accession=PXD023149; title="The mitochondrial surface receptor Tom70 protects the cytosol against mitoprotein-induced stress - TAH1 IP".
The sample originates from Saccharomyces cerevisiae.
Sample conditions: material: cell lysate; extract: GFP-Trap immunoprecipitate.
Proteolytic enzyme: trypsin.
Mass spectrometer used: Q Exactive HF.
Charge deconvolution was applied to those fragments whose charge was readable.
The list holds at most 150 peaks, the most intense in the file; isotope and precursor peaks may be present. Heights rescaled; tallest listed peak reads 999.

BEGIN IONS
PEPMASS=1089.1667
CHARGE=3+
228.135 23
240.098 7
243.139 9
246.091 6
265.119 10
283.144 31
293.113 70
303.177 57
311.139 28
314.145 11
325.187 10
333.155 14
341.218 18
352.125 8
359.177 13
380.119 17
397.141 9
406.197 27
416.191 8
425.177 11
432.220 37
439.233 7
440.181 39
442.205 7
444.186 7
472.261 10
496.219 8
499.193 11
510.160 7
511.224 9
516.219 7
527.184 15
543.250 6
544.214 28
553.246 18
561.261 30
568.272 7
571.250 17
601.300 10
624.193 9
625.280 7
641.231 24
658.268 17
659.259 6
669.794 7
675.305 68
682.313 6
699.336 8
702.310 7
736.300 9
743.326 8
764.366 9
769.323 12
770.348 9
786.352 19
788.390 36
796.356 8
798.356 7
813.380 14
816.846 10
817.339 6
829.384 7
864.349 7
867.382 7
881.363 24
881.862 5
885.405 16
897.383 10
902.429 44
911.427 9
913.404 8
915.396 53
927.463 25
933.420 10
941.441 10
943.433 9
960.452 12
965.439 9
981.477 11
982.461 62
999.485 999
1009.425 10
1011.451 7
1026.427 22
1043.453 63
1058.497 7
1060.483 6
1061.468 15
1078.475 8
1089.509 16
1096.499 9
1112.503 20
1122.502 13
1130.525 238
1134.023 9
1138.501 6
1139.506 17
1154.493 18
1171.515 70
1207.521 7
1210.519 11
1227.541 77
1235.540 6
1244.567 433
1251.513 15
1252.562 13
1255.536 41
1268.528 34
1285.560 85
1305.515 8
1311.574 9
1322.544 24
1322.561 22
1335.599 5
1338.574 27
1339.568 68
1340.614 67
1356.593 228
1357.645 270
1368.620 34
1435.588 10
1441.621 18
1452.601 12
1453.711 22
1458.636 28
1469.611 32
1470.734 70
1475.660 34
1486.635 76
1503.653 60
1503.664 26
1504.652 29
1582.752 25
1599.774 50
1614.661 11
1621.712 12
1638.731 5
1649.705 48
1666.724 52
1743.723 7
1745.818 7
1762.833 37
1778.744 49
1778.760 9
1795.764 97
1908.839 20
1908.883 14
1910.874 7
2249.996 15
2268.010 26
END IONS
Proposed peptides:
* AD[Dehydrated]NNFNKEQQNAFYEILNMPNLNEEQR, probability 85%
Calculated mass: 3264.4894 Da; Intensity explained: 80%; Cleavages seen: 20 of 26; Protein's organism: Staphylococcus aureus; Observed mass: 3264.478 Da
What each peak is: y2 at 303.177 | y3 at 432.220 | y4 at 561.261 | y5 at 675.305 | y6 at 788.390 | y7 at 902.429 | y8 at 999.485 | y9 at 1130.525 | y10 at 1244.567 | y11 at 1357.645 | y12 at 1470.734 | y13 at 1599.774 | y14 at 1762.833 | b5 at 544.214 | b7 at 786.352 | b8 at 915.396 | b9 at 1043.453 | b10 at 1171.515 | b11 at 1285.560 | b12 at 1356.593 | b13 at 1503.664 | b14 at 1666.724 | b15 at 1795.764 | b16 at 1908.839 | y4-H2O at 543.250 | y7-NH3 at 885.405 | y8-H2O at 981.477 | y8-NH3 at 982.461 | y10-NH3 at 1227.541 | y11-NH3 at 1340.614 | y12-NH3 at 1453.711 | y13-NH3 at 1582.752 | y14-NH3 at 1745.818 | b4-NH3 at 380.119 | b5-NH3 at 527.184 | b6-NH3 at 641.231 | b7-NH3 at 769.323 | b8-H2O at 897.383 | b9-NH3 at 1026.427 | b10-NH3 at 1154.493 | b11-NH3 at 1268.528 | b12-H2O at 1338.574 | b12-NH3 at 1339.568 | b12-H2O 2+ at 669.794 | b13-NH3 at 1486.635 | b13-H2O 2+ at 743.326 | b14-NH3 at 1649.705 | b15-NH3 at 1778.744 | b19-NH3 at 2249.996 | a5 at 516.219 | a13 at 1475.660 | a14 at 1638.731 | int. LN at 228.135 | int. NM at 246.091 | int. YE-CO at 265.119 | int. FY-CO at 283.144 | int. YE at 293.113 | int. FY at 311.139 | int. QNA at 314.145 | int. PNL at 325.187 | int. NAF at 333.155 | int. ILN at 341.218 | int. LNM at 359.177 | int. YEI at 406.197 | int. FYE at 440.181 | int. QQNA at 442.205 | int. ILNM at 472.261 | int. NAFY at 496.219 | int. PNLNE at 568.272